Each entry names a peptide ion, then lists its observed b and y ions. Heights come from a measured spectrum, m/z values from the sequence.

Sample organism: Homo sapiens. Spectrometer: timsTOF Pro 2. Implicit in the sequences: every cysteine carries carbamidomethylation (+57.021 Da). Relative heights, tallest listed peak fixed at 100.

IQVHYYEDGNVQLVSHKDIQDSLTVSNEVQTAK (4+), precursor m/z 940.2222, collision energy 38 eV
<peak mz="447.256" i="42"/> = y4,
<peak mz="538.783" i="54"/> = y10^2,
<peak mz="546.325" i="35"/> = y5,
<peak mz="610.273" i="62"/> = b10^2,
<peak mz="641.341" i="15"/> = b5,
<peak mz="659.807" i="39"/> = b11^2,
<peak mz="675.367" i="31"/> = y6,
<peak mz="723.836" i="64"/> = b12^2,
<peak mz="780.378" i="72"/> = b13^2,
<peak mz="789.410" i="100"/> = y7,
<peak mz="873.428" i="59"/> = b15^2,
<peak mz="874.439" i="55"/> = y16^2,
<peak mz="876.442" i="78"/> = y8,
<peak mz="941.958" i="70"/> = b16^2,
<peak mz="975.511" i="74"/> = y9,
<peak mz="1006.005" i="78"/> = b17^2,
<peak mz="1063.519" i="89"/> = b18^2,
<peak mz="1076.558" i="57"/> = y10,
<peak mz="1100.066" i="17"/> = y20^2,
<peak mz="1156.608" i="60"/> = y21^2,
<peak mz="1219.538" i="39"/> = b10,
<peak mz="1220.638" i="50"/> = y22^2,
<peak mz="1241.604" i="8"/> = b21^2,
<peak mz="1276.674" i="17"/> = y12,
<peak mz="1285.120" i="30"/> = b22^2,
<peak mz="1392.185" i="8"/> = b24^2,
<peak mz="1446.665" i="56"/> = b12

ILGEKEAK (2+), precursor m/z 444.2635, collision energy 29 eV
<peak mz="218.150" i="5"/> = y2,
<peak mz="227.175" i="2"/> = b2,
<peak mz="347.193" i="9"/> = y3,
<peak mz="413.239" i="2"/> = b4,
<peak mz="475.287" i="11"/> = y4,
<peak mz="541.334" i="1"/> = b5,
<peak mz="604.330" i="10"/> = y5,
<peak mz="661.352" i="100"/> = y6,
<peak mz="670.377" i="5"/> = b6,
<peak mz="741.414" i="1"/> = b7,
<peak mz="774.436" i="43"/> = y7

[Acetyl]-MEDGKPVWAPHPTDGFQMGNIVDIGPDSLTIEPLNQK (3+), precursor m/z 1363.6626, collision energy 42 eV
<peak mz="599.351" i="67"/> = y5,
<peak mz="728.394" i="41"/> = y6,
<peak mz="799.365" i="100"/> = b7,
<peak mz="841.478" i="65"/> = y7,
<peak mz="869.965" i="43"/> = y16^2,
<peak mz="942.525" i="46"/> = y8,
<peak mz="968.438" i="47"/> = b17^2,
<peak mz="1141.589" i="55"/> = y21^2,
<peak mz="1176.033" i="61"/> = b21^2,
<peak mz="1225.567" i="43"/> = b22^2,
<peak mz="1290.594" i="35"/> = b11,
<peak mz="1339.623" i="78"/> = b24^2,
<peak mz="1354.721" i="24"/> = y12,
<peak mz="1368.133" i="30"/> = b25^2,
<peak mz="1400.197" i="29"/> = y26^2,
<peak mz="1411.743" i="35"/> = y13,
<peak mz="1639.854" i="8"/> = y15

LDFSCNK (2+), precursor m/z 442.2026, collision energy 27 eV
<peak mz="261.156" i="38"/> = y2,
<peak mz="421.186" i="53"/> = y3,
<peak mz="508.218" i="66"/> = y4,
<peak mz="655.287" i="100"/> = y5,
<peak mz="737.292" i="6"/> = b6,
<peak mz="770.314" i="61"/> = y6

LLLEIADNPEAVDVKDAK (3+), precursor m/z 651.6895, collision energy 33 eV
<peak mz="333.177" i="60"/> = y3,
<peak mz="469.302" i="56"/> = b4,
<peak mz="536.288" i="100"/> = y10^2,
<peak mz="560.340" i="79"/> = y5,
<peak mz="582.386" i="56"/> = b5,
<peak mz="593.309" i="93"/> = y11^2,
<peak mz="650.823" i="62"/> = y12^2,
<peak mz="675.367" i="66"/> = y6,
<peak mz="686.341" i="85"/> = y13^2,
<peak mz="742.883" i="13"/> = y14^2,
<peak mz="768.450" i="46"/> = b7,
<peak mz="774.436" i="66"/> = y7,
<peak mz="807.404" i="73"/> = y15^2,
<peak mz="845.473" i="55"/> = y8,
<peak mz="863.947" i="98"/> = y16^2,
<peak mz="920.489" i="98"/> = y17^2,
<peak mz="974.515" i="58"/> = y9,
<peak mz="1071.568" i="85"/> = y10,
<peak mz="1185.611" i="12"/> = y11,
<peak mz="1300.638" i="48"/> = y12,
<peak mz="1371.675" i="21"/> = y13

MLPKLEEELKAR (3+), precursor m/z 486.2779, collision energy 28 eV
<peak mz="244.171" i="57"/> = y4^2,
<peak mz="373.214" i="31"/> = y6^2,
<peak mz="374.251" i="32"/> = y3,
<peak mz="437.735" i="52"/> = y7^2,
<peak mz="487.335" i="52"/> = y4,
<peak mz="494.277" i="82"/> = y8^2,
<peak mz="558.325" i="61"/> = y9^2,
<peak mz="606.851" i="100"/> = y10^2,
<peak mz="616.378" i="75"/> = y5,
<peak mz="663.393" i="49"/> = y11^2,
<peak mz="712.406" i="26"/> = b6,
<peak mz="745.420" i="36"/> = y6,
<peak mz="874.463" i="36"/> = y7,
<peak mz="970.491" i="13"/> = b8,
<peak mz="987.547" i="67"/> = y8,
<peak mz="1115.642" i="24"/> = y9

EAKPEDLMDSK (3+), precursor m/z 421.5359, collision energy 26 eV
<peak mz="234.145" i="32"/> = y2,
<peak mz="240.610" i="39"/> = y4^2,
<peak mz="349.172" i="26"/> = y3,
<peak mz="467.713" i="27"/> = y8^2,
<peak mz="480.212" i="100"/> = y4,
<peak mz="593.296" i="27"/> = y5,
<peak mz="670.304" i="10"/> = b6,
<peak mz="783.388" i="3"/> = b7,
<peak mz="837.366" i="19"/> = y7,
<peak mz="934.419" i="25"/> = y8,
<peak mz="1029.456" i="29"/> = b9

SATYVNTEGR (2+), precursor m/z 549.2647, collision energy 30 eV
<peak mz="462.231" i="33"/> = y4,
<peak mz="522.256" i="14"/> = b5,
<peak mz="576.274" i="100"/> = y5,
<peak mz="675.342" i="89"/> = y6,
<peak mz="838.405" i="57"/> = y7,
<peak mz="939.453" i="12"/> = y8,
<peak mz="1010.490" i="12"/> = y9

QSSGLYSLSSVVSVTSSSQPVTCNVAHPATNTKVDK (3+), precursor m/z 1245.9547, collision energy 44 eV
<peak mz="473.235" i="38"/> = b5,
<peak mz="555.799" i="44"/> = y10^2,
<peak mz="636.299" i="75"/> = b6,
<peak mz="640.852" i="79"/> = y12^2,
<peak mz="836.415" i="100"/> = b8,
<peak mz="923.447" i="26"/> = b9,
<peak mz="973.531" i="33"/> = y9,
<peak mz="990.502" i="52"/> = y18^2,
<peak mz="1010.479" i="7"/> = b10,
<peak mz="1034.018" i="30"/> = y19^2,
<peak mz="1171.574" i="89"/> = y22^2,
<peak mz="1181.627" i="57"/> = y11,
<peak mz="1264.624" i="46"/> = y24^2,
<peak mz="1314.158" i="31"/> = y25^2,
<peak mz="1363.693" i="52"/> = y26^2,
<peak mz="1382.166" i="30"/> = b27^2,
<peak mz="1450.725" i="48"/> = y28^2

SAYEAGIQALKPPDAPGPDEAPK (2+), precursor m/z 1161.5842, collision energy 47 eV
<peak mz="244.166" i="100"/> = y2,
<peak mz="315.203" i="84"/> = y3,
<peak mz="522.219" i="54"/> = b5,
<peak mz="692.325" i="39"/> = b7,
<peak mz="810.399" i="24"/> = y8,
<peak mz="820.384" i="17"/> = b8,
<peak mz="881.436" i="41"/> = y9,
<peak mz="891.421" i="34"/> = b9,
<peak mz="1190.569" i="16"/> = y12,
<peak mz="1229.652" i="57"/> = b12

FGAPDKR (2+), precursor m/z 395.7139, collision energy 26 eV
<peak mz="205.097" i="7"/> = b2,
<peak mz="276.134" i="5"/> = b3,
<peak mz="303.214" i="67"/> = y2,
<peak mz="418.241" i="26"/> = y3,
<peak mz="488.214" i="2"/> = b5,
<peak mz="515.294" i="67"/> = y4,
<peak mz="586.331" i="25"/> = y5,
<peak mz="643.352" i="100"/> = y6

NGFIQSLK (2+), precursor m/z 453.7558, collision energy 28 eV
<peak mz="260.197" i="25"/> = y2,
<peak mz="319.140" i="26"/> = b3,
<peak mz="347.229" i="32"/> = y3,
<peak mz="475.287" i="66"/> = y4,
<peak mz="588.372" i="100"/> = y5,
<peak mz="735.440" i="17"/> = y6,
<peak mz="792.461" i="18"/> = y7

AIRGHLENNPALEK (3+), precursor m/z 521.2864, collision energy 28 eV
<peak mz="268.159" i="29"/> = b5^2,
<peak mz="276.155" i="15"/> = y2,
<peak mz="279.168" i="23"/> = y5^2,
<peak mz="324.701" i="18"/> = b6^2,
<peak mz="389.222" i="46"/> = b7^2,
<peak mz="389.239" i="24"/> = y3,
<peak mz="398.251" i="17"/> = b4,
<peak mz="446.243" i="55"/> = b8^2,
<peak mz="460.277" i="10"/> = y4,
<peak mz="503.265" i="100"/> = b9^2,
<peak mz="535.310" i="80"/> = b5,
<peak mz="551.791" i="20"/> = b10^2,
<peak mz="557.329" i="54"/> = y5,
<peak mz="582.804" i="23"/> = y10^2,
<peak mz="587.310" i="34"/> = b11^2,
<peak mz="611.315" i="22"/> = y11^2,
<peak mz="648.394" i="37"/> = b6,
<peak mz="671.372" i="14"/> = y6,
<peak mz="689.365" i="10"/> = y12^2,
<peak mz="777.437" i="11"/> = b7,
<peak mz="785.415" i="32"/> = y7,
<peak mz="891.480" i="27"/> = b8,
<peak mz="914.458" i="14"/> = y8,
<peak mz="1005.522" i="22"/> = b9,
<peak mz="1027.542" i="3"/> = y9,
<peak mz="1173.612" i="3"/> = b11,
<peak mz="1286.696" i="10"/> = b12